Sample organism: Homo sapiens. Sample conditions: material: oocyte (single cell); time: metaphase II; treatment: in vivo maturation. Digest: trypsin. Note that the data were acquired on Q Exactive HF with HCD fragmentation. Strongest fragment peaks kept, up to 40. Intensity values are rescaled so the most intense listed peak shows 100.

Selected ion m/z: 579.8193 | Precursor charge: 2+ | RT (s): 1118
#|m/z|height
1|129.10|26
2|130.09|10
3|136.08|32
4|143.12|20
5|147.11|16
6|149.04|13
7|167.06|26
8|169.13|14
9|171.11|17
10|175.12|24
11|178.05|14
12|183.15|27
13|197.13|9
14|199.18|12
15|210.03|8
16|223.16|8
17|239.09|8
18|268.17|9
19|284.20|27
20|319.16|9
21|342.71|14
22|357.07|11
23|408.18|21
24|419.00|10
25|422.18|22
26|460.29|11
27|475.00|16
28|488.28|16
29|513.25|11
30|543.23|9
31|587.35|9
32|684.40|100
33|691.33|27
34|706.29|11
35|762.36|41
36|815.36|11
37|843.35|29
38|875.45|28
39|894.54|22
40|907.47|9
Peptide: GIILAGTEEQK (very likely)
PTMs: none | Intensity explained: 28% | Protein: Complex I assembly factor ACAD9, mitochondrial (ACAD9, Q9H845) | Protein's organism: Homo sapiens
Peak identities: y7 (762.36) | y8 (875.45) | y6 (691.33) | b3 (284.20) | y1-H2O (129.10) | a2 (143.12) | b2 (171.11) | y1 (147.11) | y1-NH3 (130.09)
Probably mixed in: YGAHNYHPLPVALER [z=3] - y1 (175.12) | y4 (488.28) | b5 (543.23) | y5 (587.35) | y6 (684.40) | b6 (706.29) | b7 (843.35) | y8 (894.54)